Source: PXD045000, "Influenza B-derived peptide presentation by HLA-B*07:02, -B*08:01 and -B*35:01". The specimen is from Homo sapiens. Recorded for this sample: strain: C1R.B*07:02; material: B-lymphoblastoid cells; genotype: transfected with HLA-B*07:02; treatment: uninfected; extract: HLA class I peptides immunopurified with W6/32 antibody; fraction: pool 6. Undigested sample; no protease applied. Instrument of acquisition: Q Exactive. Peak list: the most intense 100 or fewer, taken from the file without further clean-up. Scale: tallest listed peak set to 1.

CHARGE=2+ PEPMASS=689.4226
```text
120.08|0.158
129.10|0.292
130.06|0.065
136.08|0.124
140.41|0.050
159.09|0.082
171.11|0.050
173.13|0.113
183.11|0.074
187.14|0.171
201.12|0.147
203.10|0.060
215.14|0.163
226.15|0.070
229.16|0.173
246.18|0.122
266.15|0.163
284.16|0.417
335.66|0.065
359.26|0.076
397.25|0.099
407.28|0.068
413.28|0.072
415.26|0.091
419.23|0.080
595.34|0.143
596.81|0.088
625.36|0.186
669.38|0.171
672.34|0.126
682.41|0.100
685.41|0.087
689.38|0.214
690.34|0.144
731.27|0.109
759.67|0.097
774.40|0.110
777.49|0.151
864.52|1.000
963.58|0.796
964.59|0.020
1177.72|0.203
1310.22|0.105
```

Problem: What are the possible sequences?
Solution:
* VTTLVSSAFLIVK: 0.99

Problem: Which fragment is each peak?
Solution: immonium F (120.08), y1-H2O (129.10), a2 (173.13), b2-H2O (183.11), int TL-CO (187.14), b2 (201.12), int TT (203.10), int TL (215.14), y2-NH3 (229.16), y2 (246.18), b3-H2O (284.16), y3 (359.26), b4-H2O (397.25), b4 (415.26), y7 (777.49), y8 (864.52), y9 (963.58), y9 iso1 (964.59), y11 (1177.72)